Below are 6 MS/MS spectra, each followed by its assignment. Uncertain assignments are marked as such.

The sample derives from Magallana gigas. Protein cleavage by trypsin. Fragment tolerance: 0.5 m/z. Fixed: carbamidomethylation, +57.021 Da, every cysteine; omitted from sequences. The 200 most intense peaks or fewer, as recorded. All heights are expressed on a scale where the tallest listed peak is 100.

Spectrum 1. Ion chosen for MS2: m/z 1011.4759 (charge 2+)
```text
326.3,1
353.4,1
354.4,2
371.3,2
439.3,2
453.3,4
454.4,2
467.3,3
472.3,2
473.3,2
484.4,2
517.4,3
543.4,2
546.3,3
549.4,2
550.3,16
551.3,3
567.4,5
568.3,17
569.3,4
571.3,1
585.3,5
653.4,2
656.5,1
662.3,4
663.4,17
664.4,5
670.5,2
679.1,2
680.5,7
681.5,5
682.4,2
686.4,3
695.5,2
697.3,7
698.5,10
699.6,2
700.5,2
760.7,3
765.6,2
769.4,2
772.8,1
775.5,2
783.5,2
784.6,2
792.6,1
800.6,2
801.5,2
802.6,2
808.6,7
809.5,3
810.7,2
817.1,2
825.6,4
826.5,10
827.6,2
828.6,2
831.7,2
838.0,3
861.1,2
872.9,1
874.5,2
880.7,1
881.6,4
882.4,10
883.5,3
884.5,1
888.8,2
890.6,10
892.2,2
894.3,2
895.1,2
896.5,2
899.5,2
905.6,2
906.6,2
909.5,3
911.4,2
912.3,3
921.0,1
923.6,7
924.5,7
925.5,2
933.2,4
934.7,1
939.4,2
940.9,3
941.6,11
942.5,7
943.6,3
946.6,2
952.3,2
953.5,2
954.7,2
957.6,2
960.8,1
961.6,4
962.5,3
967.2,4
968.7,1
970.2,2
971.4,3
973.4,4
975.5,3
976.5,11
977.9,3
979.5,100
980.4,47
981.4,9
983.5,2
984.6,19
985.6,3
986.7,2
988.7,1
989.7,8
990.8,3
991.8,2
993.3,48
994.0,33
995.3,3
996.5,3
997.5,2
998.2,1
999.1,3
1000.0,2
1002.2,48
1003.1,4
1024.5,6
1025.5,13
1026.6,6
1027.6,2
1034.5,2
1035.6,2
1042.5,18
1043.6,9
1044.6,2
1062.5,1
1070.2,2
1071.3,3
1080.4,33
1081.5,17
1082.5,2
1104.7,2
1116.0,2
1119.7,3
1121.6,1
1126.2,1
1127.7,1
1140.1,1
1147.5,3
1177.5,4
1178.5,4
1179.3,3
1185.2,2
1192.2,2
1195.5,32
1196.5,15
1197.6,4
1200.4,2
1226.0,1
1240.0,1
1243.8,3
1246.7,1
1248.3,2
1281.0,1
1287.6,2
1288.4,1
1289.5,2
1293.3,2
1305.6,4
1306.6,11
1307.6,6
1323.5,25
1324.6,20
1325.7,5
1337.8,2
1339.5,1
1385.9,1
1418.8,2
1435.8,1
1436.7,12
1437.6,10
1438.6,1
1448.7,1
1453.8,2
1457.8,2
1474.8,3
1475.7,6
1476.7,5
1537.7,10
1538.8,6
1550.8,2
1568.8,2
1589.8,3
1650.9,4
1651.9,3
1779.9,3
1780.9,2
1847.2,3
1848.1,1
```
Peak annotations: y3+ = 453.3, y5+ = 697.3, y7+ = 882.4, y8+ = 979.5, y9+ = 1080.4, y10+ = 1195.5, y11+ = 1323.5, y11++ = 662.3, y12+ = 1436.7, y13+ = 1537.7, y15+ = 1779.9, y15++ = 890.6, b3+ = 371.3, b4+ = 484.4, b5+ = 585.3, b6+ = 698.5, b7+ = 826.5, b8+ = 941.6, b9+ = 1042.5, b13+ = 1453.8, y4-H2O+ = 550.3, y10-H2O+ = 1177.5, y11-H2O+ = 1305.6, y11-NH3+ = 1306.6, b4-NH3+ = 467.3, b5-H2O+ = 567.4, b6-H2O+ = 680.5, b8-H2O+ = 923.6, b9-H2O+ = 1024.5, b9-NH3+ = 1025.5, b14-H2O+ = 1550.8, a6+ = 670.5, y4+ or b5-NH3+ = 568.3, precursor-H2O++ = 1002.2, y3+ 13C = 454.4, b6+ 13C = 699.6, b7+ 13C = 827.6, y7+ 13C = 883.5, b8+ 13C = 942.5, y8+ 13C = 980.4, b9-NH3+ 13C = 1026.6, b9+ 13C = 1043.6, y9+ 13C = 1081.5, y10+ 13C = 1196.5, y11+ 13C = 1324.6, y12+ 13C = 1437.6, y13+ 13C = 1538.8, y15+ 13C = 1780.9
Top candidate: QIELTLQDTPGQEDYDR at M+1 - very strong, 99%
Explained intensity: 55%

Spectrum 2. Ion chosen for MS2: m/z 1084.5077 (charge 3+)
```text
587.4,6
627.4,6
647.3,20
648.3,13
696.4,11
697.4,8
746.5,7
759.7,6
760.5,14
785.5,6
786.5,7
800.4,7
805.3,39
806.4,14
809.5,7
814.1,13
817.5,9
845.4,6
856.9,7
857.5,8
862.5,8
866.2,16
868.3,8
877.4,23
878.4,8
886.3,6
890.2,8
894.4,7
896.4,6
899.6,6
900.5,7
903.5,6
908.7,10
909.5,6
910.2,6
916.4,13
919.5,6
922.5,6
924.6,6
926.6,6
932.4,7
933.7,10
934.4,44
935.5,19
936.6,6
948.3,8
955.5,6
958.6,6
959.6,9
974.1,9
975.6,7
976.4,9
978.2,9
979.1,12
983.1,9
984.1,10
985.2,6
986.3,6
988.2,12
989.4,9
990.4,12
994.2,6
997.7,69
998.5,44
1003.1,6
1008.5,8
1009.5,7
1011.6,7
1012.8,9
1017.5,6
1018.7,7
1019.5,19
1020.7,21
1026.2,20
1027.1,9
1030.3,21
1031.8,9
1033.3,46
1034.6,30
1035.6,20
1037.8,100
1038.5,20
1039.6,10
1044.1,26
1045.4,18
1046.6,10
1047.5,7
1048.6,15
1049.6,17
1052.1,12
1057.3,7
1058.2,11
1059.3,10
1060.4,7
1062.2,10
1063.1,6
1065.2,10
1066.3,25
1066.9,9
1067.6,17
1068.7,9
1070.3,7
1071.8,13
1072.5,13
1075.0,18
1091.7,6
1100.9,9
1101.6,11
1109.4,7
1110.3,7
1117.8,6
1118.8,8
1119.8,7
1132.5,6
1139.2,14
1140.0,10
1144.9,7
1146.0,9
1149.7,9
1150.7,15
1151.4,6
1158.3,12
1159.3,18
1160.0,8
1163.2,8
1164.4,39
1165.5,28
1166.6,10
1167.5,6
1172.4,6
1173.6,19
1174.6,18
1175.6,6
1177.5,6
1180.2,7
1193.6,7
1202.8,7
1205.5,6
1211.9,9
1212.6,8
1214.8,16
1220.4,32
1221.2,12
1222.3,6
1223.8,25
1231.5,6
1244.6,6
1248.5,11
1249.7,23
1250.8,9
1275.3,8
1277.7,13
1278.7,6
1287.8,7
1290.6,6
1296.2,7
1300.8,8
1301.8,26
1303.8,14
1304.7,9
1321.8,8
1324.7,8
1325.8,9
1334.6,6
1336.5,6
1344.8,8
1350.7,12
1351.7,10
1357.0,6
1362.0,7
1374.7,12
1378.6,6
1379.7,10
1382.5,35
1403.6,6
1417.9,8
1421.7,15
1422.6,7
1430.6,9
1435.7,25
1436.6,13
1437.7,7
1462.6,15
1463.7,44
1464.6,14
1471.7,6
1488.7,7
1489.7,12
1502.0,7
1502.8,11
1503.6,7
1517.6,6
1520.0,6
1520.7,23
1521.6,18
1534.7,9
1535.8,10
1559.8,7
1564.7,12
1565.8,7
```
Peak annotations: y7+ = 805.3, y8+ = 934.4, y9+ = 1033.3, y10+ = 1164.4, y11+ = 1277.7, y12+ = 1378.6, y13+ = 1435.7, y14+ = 1534.7, y15++ = 817.5, y16++ = 866.2, b8+ = 948.3, b9+ = 1045.4, b12+ = 1334.6, b13+ = 1520.7, b16++ = 908.7, b21++ = 1159.3, b22++ = 1223.8, b26++ = 1430.6, b19++ or y19-H2O++ = 1044.1, y7+ 13C = 806.4, y8+ 13C = 935.5, b9+ 13C = 1046.6, y10+ 13C = 1165.5, y11+ 13C = 1278.7, y13+ 13C = 1436.6, b13+ 13C = 1521.6, y14+ 13C = 1535.8
Top candidate: LQDYGFHSPTTSWPVVGTLMVEPTESEDK at M+1 - weak, 40% or LQ(+0.98)DYGFHSPTTSWPVVGTLMVEPTESEDK - very weak, 30%
The 1 Da shift has two readings: isotope or deamidation.

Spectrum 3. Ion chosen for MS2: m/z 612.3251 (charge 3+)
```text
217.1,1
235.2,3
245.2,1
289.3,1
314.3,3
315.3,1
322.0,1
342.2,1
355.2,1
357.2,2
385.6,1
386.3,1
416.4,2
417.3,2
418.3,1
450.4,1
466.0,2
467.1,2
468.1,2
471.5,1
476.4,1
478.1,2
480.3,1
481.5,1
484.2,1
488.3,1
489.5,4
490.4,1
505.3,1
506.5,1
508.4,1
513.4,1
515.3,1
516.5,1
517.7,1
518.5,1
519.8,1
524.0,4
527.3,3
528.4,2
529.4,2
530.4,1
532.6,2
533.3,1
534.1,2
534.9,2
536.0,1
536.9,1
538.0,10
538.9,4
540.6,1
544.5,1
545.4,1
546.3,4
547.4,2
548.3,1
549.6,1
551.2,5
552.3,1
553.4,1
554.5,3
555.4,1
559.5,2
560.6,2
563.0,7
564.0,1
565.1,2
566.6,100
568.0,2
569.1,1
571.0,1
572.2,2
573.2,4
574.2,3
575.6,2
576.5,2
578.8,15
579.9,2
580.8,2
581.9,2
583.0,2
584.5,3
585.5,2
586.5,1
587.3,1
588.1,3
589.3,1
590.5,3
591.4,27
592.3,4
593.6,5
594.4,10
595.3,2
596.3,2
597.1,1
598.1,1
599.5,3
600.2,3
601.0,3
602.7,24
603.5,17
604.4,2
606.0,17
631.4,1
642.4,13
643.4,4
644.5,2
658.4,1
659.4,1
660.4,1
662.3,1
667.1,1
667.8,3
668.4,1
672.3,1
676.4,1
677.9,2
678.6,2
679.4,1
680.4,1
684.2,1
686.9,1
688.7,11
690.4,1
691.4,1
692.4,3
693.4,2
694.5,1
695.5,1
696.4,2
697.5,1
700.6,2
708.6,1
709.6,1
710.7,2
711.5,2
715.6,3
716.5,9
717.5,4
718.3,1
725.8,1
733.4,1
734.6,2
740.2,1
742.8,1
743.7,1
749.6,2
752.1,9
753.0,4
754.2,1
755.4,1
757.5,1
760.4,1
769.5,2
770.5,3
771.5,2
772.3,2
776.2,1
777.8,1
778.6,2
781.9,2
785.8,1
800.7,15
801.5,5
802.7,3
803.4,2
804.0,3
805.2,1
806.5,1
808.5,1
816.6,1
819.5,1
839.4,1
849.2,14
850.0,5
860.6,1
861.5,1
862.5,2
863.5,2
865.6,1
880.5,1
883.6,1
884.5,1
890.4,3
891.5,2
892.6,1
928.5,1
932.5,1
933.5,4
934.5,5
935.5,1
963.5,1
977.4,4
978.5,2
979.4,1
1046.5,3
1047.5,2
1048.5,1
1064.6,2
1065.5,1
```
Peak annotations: y5+ = 642.4, y6+ = 770.5, y13++ = 752.1, y14++ = 800.7, y15++ = 849.2, y15+++ = 566.6, b2+ = 235.2, y4-H2O+ = 527.3, b3-H2O+ = 314.3, precursor-H2O+++ = 606.0, y5+ 13C = 643.4, y6+ 13C = 771.5
Top candidate: HPPSEGQFAIKPEIQR at M+1 - very strong, 99%
Explained intensity: 30%

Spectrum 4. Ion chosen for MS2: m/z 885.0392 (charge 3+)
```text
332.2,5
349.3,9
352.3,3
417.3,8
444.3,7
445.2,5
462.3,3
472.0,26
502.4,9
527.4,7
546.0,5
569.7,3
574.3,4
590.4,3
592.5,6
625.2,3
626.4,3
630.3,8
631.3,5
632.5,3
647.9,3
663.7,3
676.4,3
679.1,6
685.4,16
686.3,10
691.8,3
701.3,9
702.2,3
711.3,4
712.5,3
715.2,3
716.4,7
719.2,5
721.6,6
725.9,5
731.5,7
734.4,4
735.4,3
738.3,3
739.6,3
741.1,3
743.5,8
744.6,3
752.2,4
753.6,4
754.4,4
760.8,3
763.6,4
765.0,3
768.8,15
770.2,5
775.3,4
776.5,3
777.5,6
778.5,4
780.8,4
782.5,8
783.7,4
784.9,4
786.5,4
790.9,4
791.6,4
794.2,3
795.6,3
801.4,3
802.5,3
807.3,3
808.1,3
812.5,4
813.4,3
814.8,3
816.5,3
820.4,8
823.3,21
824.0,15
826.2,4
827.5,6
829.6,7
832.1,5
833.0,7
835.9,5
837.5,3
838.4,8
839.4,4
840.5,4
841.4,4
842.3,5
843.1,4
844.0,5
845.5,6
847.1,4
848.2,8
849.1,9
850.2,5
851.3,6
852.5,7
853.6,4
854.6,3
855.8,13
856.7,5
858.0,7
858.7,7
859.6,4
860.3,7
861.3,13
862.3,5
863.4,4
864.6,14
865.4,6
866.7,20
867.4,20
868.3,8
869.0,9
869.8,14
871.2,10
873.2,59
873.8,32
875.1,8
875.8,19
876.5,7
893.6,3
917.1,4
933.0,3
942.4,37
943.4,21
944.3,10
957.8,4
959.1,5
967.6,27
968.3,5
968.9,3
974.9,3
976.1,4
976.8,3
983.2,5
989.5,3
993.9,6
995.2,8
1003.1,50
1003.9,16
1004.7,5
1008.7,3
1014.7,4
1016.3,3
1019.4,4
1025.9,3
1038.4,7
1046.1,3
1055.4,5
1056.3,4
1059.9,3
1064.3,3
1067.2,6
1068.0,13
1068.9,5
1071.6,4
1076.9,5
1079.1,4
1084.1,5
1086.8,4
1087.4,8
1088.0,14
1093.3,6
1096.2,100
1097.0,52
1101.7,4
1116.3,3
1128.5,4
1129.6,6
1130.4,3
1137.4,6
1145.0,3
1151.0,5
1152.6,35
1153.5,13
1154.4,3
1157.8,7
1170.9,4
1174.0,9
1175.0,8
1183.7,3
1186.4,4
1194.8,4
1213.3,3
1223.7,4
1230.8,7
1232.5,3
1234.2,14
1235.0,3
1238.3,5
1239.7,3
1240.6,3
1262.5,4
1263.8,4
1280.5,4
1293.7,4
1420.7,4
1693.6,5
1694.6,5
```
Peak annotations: y5+ = 685.4, y6+ = 845.5, y7+ = 942.4, y7++ = 472.0, y8+ = 1071.6, y9+ = 1128.5, y12++ = 743.5, y15++ = 967.6, y16++ = 1003.1, y18++ = 1096.2, y19++ = 1152.6, y19+++ = 768.8, y20++ = 1234.2, b3+ = 349.3, b15++ = 855.8, b5-NH3+ = 502.4, b7-H2O+ = 701.3, b8-H2O+ = 861.3, b14-H2O++ = 782.5, b20-H2O++ = 1174.0, y13++ or y20+++ = 823.3, b7-H2O+ 13C = 702.2, y7+ 13C = 943.4
Top candidate: QGYIGEACQCENNGEPCPHYIR at M+1 - very strong, 98%
Explained intensity: 30%

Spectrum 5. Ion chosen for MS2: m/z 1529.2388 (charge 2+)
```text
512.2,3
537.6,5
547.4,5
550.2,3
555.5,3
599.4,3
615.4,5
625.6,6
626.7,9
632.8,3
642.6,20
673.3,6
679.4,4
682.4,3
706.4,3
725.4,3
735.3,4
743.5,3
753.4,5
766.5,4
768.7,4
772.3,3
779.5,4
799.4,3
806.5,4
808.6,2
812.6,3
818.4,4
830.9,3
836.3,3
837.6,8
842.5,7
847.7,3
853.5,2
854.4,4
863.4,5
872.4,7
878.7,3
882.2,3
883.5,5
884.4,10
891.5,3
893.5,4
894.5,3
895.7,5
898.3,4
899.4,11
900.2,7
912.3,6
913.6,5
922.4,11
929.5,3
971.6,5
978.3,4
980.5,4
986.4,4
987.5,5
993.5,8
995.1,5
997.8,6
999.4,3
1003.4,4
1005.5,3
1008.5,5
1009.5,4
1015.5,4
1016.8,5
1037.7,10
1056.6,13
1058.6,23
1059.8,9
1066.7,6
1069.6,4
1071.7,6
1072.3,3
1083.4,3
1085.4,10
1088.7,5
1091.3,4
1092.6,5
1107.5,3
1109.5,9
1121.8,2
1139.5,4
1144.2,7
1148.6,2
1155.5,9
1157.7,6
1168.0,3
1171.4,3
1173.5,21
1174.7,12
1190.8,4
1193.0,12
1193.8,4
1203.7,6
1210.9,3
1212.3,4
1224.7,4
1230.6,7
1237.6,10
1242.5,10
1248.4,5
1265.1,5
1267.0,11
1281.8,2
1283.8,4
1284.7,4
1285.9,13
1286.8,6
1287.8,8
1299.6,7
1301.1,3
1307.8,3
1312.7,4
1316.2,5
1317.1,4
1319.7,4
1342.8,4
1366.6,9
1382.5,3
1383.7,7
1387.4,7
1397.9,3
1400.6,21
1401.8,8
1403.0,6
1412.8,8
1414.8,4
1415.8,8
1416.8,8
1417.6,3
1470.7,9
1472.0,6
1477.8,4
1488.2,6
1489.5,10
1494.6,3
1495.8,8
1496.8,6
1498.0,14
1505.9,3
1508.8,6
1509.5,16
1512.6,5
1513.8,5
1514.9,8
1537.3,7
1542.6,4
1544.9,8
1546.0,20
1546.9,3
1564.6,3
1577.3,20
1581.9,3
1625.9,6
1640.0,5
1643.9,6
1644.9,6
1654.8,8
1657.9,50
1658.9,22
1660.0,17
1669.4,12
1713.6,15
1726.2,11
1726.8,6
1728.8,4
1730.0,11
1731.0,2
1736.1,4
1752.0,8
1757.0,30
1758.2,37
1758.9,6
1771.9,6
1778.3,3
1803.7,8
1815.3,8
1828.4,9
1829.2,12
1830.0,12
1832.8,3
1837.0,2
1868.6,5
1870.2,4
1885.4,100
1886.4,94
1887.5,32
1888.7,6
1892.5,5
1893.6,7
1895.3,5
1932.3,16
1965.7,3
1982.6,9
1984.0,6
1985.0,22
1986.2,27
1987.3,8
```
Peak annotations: y6+ = 642.6, y8+ = 842.5, y9+ = 971.6, y10+ = 1058.6, y13+ = 1415.8, y14+ = 1544.9, y15+ = 1657.9, y16+ = 1757.0, b6+ = 753.4, b8+ = 1003.4, b10+ = 1173.5, b11+ = 1230.6, b13+ = 1400.6, b6-H2O+ = 735.3, b7-H2O+ = 898.3, b7-NH3+ = 899.4, b8-NH3+ = 986.4, b9-H2O+ = 1056.6, b10-H2O+ = 1155.5, b13-H2O+ = 1382.5, a6+ = 725.4, b7-NH3+ 13C = 900.2, y10+ 13C = 1059.8, b13+ 13C = 1401.8, y13+ 13C = 1416.8, y15+ 13C = 1658.9
Top candidate: AYNM(+15.99)QEYSAVGAVIEEDLSEAELIIGVK - strong, 90%
Explained intensity: 20%

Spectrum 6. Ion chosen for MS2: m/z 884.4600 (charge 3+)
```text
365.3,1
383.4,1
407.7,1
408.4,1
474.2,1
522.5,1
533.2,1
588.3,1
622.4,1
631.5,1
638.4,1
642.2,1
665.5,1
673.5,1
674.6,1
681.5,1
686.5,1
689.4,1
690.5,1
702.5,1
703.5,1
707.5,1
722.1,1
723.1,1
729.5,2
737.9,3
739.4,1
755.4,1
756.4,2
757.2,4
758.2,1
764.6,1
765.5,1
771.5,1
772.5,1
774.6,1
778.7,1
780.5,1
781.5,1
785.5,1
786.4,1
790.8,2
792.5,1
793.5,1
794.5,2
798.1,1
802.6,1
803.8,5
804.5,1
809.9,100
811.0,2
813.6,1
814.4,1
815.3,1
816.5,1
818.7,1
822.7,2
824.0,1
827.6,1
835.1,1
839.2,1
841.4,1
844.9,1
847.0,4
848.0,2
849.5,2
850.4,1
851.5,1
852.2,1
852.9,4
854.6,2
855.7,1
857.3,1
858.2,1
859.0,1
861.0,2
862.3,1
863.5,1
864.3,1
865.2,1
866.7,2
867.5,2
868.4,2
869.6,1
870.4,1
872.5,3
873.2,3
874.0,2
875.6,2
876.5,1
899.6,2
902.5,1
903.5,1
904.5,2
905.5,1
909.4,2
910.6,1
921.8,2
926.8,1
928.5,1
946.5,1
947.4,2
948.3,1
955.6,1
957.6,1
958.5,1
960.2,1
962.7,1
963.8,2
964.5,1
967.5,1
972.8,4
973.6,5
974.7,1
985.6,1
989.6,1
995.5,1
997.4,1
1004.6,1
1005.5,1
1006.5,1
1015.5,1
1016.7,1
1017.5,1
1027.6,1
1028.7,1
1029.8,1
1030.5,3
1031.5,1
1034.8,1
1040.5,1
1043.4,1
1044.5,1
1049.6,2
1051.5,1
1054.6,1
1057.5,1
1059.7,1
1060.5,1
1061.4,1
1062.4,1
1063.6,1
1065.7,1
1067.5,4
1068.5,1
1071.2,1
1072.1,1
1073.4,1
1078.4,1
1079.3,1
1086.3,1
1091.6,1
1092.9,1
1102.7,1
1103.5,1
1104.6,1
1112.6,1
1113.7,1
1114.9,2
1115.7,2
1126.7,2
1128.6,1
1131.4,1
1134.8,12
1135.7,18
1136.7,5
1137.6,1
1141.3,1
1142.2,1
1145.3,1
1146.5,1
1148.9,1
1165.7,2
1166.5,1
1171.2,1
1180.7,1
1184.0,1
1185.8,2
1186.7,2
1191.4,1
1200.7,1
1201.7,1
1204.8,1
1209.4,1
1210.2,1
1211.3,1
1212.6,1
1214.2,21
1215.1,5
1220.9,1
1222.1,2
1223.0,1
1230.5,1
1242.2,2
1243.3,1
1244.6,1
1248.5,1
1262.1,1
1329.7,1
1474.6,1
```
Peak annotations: y18++ = 972.8, y21++ = 1134.8, b17++ = 852.9, b22-H2O++ = 1135.7
Top candidate: APLTPLNPNSGLAVDMIHFEGLESK at M+1 - very weak, 35% or APLTPLNPN(+0.98)SGLAVDMIHFEGLESK - very weak, 5%
The 1 Da shift has two readings: isotope or deamidation.